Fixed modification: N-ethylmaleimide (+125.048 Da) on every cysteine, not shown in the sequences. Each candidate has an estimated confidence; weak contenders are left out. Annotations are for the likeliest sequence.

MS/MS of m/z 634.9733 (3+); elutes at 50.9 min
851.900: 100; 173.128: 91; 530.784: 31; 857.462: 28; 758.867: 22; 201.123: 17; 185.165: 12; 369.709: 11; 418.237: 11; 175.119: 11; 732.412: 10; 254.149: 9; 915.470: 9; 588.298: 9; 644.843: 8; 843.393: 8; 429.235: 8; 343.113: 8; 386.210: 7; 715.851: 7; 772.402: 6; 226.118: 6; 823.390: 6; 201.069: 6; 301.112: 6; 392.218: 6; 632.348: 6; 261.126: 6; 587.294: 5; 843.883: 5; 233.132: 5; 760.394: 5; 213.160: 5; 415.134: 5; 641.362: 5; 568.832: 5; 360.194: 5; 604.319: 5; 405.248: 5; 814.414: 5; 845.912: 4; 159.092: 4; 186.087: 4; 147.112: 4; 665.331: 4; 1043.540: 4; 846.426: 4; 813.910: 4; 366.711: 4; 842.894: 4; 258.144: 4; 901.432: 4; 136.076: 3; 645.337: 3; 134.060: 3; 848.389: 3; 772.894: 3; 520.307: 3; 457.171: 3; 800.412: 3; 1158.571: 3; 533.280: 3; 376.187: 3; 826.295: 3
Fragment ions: 175.119 [y1 +R] | 386.210 [y3 +PN] | 533.280 [y4 +F] | 530.784 [y9 2+] | 588.298 [y10 2+ +D] | 644.843 [y11 2+ +L] | 758.867 [y12 2+ +C] | 823.390 [y13 2+ +E] | 851.900 [y14 2+ +G] | 901.432 [y15 2+ +V] | 201.123 [b2 +TV] | 258.144 [b3 +G] | 800.412 [y6-NH3] | 1043.540 [y9-NH3] | 1158.571 [y10-NH3] | 842.894 [y14-H2O 2+] | 843.393 [y14-NH3 2+] | 173.128 [a2] | 457.171 [CLD internal]
Best candidate: TVGECLDATAQRFPNR
Confidence in the match: 99%
Runners-up: none
Modified residues: only the fixed ones | Molecular formula: C80H127N25O27S | Monoisotopic mass: 1901.9054 Da | Precursor mass error: -3.8 ppm | Precursor neutral mass: 1901.898 Da | Stretches of unproven order: A8-R12, P14-N15

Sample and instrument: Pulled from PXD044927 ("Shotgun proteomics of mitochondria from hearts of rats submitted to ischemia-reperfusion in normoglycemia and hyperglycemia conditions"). The sample was prepared from Rattus norvegicus. Sample conditions: material: cardiac mitochondria; treatment: ex vivo ischemia-reperfusion; medium: hyperglycemic Krebs-Henseleit buffer. Protein cleavage by trypsin. The instrument used was Q Exactive HF.